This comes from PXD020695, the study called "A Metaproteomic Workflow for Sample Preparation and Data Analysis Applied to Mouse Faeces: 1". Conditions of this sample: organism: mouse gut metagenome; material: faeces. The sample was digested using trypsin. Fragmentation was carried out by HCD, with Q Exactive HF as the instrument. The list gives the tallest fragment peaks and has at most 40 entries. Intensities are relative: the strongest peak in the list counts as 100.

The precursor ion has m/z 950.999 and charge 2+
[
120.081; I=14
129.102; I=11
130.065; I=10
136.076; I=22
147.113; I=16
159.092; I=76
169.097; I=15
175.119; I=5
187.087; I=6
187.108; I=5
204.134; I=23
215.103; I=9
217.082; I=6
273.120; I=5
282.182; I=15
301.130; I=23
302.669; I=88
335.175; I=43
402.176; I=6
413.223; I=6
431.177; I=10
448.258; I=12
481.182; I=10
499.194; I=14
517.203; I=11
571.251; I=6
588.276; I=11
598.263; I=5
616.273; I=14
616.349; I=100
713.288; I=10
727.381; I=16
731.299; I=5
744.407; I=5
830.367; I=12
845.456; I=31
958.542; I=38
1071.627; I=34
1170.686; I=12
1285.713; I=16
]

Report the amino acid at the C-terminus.
K, lysine.

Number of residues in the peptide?
18 residues.

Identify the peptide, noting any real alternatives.
GGWTDVDVIITQPAIMGK
Confidence: very strong

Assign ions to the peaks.
y1-H2O 129.10, y1 147.11, immonium W 159.09, internal PA 169.10, y2-NH3 187.11, y2 204.13, internal DV 215.10, internal TD 217.08, internal PAI 282.18, b3 301.13, y3 335.18, b4 402.18, internal PAIM 413.22, internal TDVD 431.18, y4 448.26, b5-H2O 499.19, b5 517.20, a6 588.28, b6-H2O 598.26, b6 616.27, y6 616.35, b7-H2O 713.29, y7-NH3 727.38, b7 731.30, y7 744.41, b8 830.37, y8 845.46, y9 958.54, y10 1071.63, y11 1170.69, y12 1285.71